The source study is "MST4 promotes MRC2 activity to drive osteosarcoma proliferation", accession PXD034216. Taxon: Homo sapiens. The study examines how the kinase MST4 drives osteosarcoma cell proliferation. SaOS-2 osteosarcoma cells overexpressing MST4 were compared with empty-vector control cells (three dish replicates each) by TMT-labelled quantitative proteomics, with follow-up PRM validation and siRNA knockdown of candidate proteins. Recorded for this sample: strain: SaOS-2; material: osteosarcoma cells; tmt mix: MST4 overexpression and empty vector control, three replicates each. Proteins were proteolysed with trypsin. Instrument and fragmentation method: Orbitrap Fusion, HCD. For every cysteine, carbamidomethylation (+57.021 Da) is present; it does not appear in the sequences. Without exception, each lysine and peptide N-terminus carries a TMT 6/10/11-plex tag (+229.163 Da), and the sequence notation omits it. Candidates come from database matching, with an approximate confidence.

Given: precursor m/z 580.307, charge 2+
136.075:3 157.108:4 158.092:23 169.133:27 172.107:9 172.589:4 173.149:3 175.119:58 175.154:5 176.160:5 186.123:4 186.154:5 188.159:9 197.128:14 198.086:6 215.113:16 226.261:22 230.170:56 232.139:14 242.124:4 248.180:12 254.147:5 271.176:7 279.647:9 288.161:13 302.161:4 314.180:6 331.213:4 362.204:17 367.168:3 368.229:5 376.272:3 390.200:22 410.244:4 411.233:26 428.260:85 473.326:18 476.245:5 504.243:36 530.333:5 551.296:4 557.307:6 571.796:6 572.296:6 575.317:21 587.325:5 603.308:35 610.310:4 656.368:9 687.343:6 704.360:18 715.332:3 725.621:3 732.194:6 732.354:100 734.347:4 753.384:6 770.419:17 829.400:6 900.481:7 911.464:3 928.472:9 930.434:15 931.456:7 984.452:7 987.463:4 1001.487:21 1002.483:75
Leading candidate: CNVEPVGR
Confidence: high, 99%
Molecular formula: C45[13C]4H83N14[15N]O15S
Monoisotopic mass: 1158.6018 Da
Bond coverage: 7 of 7
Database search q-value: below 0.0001
Precursor neutral mass: 1158.599 Da
Fragment ions:
157.108 → y_1-H2O
158.092 → y_1-NH3
169.133 → PV-CO internal
175.119 → y_1
197.128 → PV internal
215.113 → y_2-NH3
230.170 → tag ion
232.139 → y_2
254.147 → PVG internal
314.180 → y_3-NH3
331.213 → y_3
362.204 → a_1
390.200 → b_1
411.233 → y_4-NH3
428.260 → y_4
476.245 → a_2
504.243 → b_2
557.307 → y_5
571.796 → parent-NH3^2
572.296 → parent-NH3^2 iso1
575.317 → a_3
603.308 → b_3
656.368 → y_6
704.360 → a_4
715.332 → b_4-NH3
732.354 → b_4
753.384 → y_7-NH3
770.419 → y_7
829.400 → b_5
900.481 → a_6
928.472 → b_6